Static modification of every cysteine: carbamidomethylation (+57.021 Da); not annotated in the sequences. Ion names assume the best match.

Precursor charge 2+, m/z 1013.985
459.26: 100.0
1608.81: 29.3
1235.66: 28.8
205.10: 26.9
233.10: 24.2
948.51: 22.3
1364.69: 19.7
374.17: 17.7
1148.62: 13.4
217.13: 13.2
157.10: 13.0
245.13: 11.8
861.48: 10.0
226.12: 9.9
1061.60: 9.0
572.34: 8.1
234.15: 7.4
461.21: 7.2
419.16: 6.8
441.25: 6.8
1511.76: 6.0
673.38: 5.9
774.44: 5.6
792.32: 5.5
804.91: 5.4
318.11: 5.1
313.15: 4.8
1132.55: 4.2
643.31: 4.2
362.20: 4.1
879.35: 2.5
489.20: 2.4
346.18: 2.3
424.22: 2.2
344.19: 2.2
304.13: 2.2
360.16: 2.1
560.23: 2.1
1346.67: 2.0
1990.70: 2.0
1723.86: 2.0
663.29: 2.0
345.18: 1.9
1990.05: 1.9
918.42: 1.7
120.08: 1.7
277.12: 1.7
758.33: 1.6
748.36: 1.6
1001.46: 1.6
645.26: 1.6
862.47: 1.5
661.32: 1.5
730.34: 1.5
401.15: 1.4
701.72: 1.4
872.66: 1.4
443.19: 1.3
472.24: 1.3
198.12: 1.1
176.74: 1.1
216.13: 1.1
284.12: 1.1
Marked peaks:
mz,ion
234.15,y2 +SK
362.20,y3 +Q
459.26,y4 +P
572.34,y5 +L
673.38,y6 +T
774.44,y7 +T
861.48,y8 +S
948.51,y9 +S
1061.60,y10 +L
1148.62,y11 +S
1235.66,y12 +S
1364.69,y13 +E
1511.76,y14 +F
1608.81,y15 +P
804.91,y15²⁺
1723.86,y16 +D
233.10,b2 +TM
304.13,b3 +A
419.16,b4 +D
663.29,b6 +PF
792.32,b7 +E
879.35,b8 +S
216.13,y2-H2O
344.19,y3-H2O
345.18,y3-NH3
441.25,y4-H2O
1346.67,y13-H2O
401.15,b4-H2O
645.26,b6-H2O
205.10,a2
198.12,int. PQ-CO
217.13,int. PF-CO
226.12,int. PQ
245.13,int. PF
277.12,int. FE
313.15,int. PQS
318.11,int. MAD
360.16,int. DPF
374.17,int. PFE
461.21,int. PFES
489.20,int. DPFE
661.32,int. PFESSL
120.08,imm. F
ID: TMADPFESSLSSTTLPQSK - secure
Modified residues: none
Elemental formula: C86H139N21O33S
Backbone bonds with an ion: 16 of 18
Precursor neutral mass: 2025.955 Da
Residues the ladder does not order: T1-M2, S18-K19

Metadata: The study covers Spodoptera frugiperda and Trichoplusia ni. Experimental condition: strain: High Five; material: cells; extract: tryptic peptides, high pH reversed-phase prefractionated; method: MaxQuant Andromeda peak list, HCD FTMS. enzyme=trypsin. Fragments with a clear isotope pattern were recalculated as singly charged ions.